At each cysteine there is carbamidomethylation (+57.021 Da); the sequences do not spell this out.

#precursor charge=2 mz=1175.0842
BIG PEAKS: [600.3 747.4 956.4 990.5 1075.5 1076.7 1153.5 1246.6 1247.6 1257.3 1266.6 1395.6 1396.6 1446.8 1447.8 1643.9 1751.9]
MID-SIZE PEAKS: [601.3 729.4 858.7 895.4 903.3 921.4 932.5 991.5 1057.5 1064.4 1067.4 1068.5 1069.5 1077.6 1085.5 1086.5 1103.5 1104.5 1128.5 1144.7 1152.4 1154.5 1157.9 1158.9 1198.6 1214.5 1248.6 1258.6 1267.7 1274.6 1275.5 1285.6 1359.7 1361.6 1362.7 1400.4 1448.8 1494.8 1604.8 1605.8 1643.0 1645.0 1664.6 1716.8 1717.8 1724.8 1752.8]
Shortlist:
  VDFNACPVSIGNPGPSFLSGVSK - 0.90
Modified residues: only the fixed ones
Calculated mass: 2348.1471 Da
Share of listed intensity explained: 24%
Bonds covered: 6 of 22
Peak identities: b8 at 903.3; y9 at 921.4; b9 at 990.5; b9 isotope at 991.5; y11-H2O at 1057.5; y11 at 1075.5; b10-H2O at 1085.5; b10 at 1103.5; b10 isotope at 1104.5; y13 at 1246.6; b12 at 1274.6; y14 at 1359.7; y15 at 1446.8; y15 isotope at 1447.8; y17 at 1643.0

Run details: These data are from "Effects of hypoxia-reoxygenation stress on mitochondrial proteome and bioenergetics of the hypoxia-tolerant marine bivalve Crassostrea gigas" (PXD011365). Material from Magallana gigas was analysed. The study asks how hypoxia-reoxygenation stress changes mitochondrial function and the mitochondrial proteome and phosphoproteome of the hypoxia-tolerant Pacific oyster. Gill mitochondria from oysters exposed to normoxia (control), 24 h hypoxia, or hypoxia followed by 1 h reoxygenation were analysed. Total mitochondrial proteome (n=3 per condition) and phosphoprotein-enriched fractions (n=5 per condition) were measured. Experimental condition: material: gill mitochondria; extract: phosphoprotein-enriched mitochondrial proteins. The digesting enzyme was trypsin. MS2 resolution: low (0.5 m/z tolerance).